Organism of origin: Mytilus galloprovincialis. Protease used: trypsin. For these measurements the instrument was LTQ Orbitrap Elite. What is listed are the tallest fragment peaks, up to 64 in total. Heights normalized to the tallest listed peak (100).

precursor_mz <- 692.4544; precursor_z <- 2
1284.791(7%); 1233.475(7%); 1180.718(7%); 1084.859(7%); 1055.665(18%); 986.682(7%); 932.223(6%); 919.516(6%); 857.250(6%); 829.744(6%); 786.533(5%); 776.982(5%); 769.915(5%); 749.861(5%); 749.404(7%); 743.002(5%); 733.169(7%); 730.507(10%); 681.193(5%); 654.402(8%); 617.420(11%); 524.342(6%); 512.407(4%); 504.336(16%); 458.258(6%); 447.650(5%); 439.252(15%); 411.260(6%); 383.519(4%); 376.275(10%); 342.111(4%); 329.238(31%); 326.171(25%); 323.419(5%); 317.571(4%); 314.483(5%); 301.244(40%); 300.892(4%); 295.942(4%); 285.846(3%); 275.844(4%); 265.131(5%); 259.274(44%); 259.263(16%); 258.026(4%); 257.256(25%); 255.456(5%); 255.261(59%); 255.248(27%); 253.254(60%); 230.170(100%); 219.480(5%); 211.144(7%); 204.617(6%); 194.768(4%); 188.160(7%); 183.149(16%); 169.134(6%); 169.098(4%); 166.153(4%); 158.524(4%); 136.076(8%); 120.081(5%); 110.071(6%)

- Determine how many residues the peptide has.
  Peptide length = 8 residues.

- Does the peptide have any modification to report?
  Affirmative: a TMT 6/10/11-plex tag on the N-terminus and a TMT 6/10/11-plex tag on K8.

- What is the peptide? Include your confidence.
  [TMT6plex]-VPIDLLQK[TMT6plex]
Match probability: 0.95

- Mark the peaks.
  cleaved tag = 230.170; a1 = 301.244; b1 = 329.238; y1 = 376.275; y2 = 504.336; y3 = 617.420; b4 = 654.402; y4 = 730.507; y7 = 1055.665

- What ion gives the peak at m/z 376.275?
  The ion y1 gives the peak at m/z 376.275; it corresponds to the last residue (K), charge 1+.